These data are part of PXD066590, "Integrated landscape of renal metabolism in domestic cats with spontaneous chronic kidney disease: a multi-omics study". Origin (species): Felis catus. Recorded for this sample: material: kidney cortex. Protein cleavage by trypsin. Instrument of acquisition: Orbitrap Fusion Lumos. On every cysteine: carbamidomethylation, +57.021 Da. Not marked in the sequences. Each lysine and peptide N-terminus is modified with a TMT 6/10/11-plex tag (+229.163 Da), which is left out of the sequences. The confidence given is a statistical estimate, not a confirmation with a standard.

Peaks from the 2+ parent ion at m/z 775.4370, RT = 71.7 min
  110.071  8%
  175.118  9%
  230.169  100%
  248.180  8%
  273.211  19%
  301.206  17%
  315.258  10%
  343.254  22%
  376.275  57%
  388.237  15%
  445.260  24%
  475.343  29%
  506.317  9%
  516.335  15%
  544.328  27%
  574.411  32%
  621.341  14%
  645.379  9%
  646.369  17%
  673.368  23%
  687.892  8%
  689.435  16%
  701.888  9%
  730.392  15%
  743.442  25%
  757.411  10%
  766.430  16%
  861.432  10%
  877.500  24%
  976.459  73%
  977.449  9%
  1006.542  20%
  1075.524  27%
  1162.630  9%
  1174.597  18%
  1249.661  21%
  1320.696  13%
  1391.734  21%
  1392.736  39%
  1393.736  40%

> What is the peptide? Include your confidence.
{"ASGVEGMDVVK": "99%"}

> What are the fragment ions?
230.169  whole tag
976.459  b8
376.275  y1
574.411  y3
475.343  y2
1075.524  b9
544.328  b4
445.260  b3
877.500  y6
673.368  b5
1249.661  y10
1006.542  y7
273.211  a1
1174.597  b10
301.206  b1
689.435  y4
766.430  prec-H2O^2
516.335  a4
388.237  b2
730.392  b6
861.432  b7
645.379  a5
1162.630  y9